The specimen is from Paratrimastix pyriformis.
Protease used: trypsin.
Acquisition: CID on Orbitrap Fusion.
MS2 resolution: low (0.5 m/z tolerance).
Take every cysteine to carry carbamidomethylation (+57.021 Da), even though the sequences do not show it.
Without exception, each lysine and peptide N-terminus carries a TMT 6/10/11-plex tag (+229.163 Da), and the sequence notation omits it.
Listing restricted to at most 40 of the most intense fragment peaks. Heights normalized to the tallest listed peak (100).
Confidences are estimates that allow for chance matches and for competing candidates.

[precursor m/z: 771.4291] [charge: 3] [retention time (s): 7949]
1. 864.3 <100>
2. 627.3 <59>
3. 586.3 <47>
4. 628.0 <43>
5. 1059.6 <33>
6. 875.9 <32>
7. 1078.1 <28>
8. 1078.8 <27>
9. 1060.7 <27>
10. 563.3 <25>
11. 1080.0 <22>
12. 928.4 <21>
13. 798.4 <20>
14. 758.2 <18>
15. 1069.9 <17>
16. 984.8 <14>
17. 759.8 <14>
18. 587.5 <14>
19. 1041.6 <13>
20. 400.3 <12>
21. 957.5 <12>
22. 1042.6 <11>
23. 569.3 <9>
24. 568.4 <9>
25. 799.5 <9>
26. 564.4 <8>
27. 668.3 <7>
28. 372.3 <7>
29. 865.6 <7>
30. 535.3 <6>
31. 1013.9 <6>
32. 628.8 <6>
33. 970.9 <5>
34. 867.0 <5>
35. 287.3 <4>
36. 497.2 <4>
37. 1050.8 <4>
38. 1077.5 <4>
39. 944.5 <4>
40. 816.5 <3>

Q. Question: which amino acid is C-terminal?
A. Arginine (R).

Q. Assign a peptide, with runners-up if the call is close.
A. GLYPVGQDWLRPDQIIGR
How sure: very strong

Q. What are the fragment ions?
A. b1 (287.3) | a2 (372.3) | b2 (400.3) | a3 (535.3) | b3 (563.3) | b3 13C (564.4) | y5-18 (568.4) | y5-17 (569.3) | y5 (586.3) | y5 13C (587.5) | y10^2 (627.3) | b11^2 (758.2) | y7 (798.4) | y7 13C (799.5) | b6 (816.5) | b13^2 (864.3) | y15^2 (875.9) | b14^2 (928.4) | b7 (944.5) | y16^2 (957.5) | b15^2 (984.8) | y17^2 (1013.9) | b8 (1059.6) | b8 13C (1060.7) | b17^2 (1069.9)

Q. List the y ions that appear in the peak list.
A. y5, y7, y10, y15, y16 and y17.

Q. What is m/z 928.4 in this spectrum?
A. You are looking at b14^2 at m/z 928.4, which corresponds to the first 14 residues (GLYPVGQDWLRPDQ), charge 2+.

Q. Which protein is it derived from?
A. Signal peptidase complex catalytic subunit SEC11 (PAPYR_965, A0ABQ8UXP8), residues 125 to 142.

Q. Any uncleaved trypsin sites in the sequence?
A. Zero.